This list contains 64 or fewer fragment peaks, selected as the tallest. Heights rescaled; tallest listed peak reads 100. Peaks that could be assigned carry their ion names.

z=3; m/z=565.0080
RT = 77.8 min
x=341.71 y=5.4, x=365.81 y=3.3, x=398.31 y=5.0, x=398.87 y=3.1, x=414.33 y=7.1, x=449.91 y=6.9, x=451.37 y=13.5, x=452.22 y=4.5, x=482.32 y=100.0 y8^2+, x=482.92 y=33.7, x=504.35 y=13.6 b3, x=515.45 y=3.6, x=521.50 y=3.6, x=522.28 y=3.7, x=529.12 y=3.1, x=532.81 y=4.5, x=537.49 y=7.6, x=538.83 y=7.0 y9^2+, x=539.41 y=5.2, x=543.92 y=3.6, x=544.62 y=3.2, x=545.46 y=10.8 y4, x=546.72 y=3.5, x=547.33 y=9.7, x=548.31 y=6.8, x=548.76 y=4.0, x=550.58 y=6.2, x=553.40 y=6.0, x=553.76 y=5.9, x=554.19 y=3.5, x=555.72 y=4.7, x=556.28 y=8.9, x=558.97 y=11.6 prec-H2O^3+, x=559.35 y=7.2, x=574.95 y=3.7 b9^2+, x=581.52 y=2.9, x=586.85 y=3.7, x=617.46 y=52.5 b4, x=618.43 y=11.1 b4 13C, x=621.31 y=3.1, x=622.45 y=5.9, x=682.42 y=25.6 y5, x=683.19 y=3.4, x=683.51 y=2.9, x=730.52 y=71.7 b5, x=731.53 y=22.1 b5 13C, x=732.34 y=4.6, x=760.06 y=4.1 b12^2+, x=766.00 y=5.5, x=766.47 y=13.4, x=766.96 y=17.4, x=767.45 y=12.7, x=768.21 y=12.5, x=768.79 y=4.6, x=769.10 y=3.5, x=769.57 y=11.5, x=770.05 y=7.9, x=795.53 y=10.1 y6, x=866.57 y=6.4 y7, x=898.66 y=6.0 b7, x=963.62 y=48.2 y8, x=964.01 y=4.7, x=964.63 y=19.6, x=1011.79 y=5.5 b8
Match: (tmtpro)-AGALLPAIHEQLR (secure, 99%)
Modifications: a TMTpro tag on the N-terminus
Calculated mass: 1692.0007 Da
Precursor mass error: +0.9 ppm
Bonds covered: 8 of 12
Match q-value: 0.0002
Protein match: Laminin subunit alpha-5 (LAMA5, O15230)
Location: 2181-2193
Taxon: Homo sapiens
Precursor neutral mass: 1692.002 Da

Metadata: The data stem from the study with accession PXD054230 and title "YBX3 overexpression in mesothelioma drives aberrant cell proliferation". In terms of species, the sample is from Homo sapiens. Sample details: material: cultured cells; extract: OOPS interface (RNA-bound proteins); mixed conditions: mesothelioma patient-derived cell lines 7T, 8T, 13T and healthy primary control cells. The enzyme used for digestion was trypsin. The instrument was Orbitrap Fusion Lumos, and the fragmentation method was CID. The fragment scans are low resolution (about ±0.5 m/z).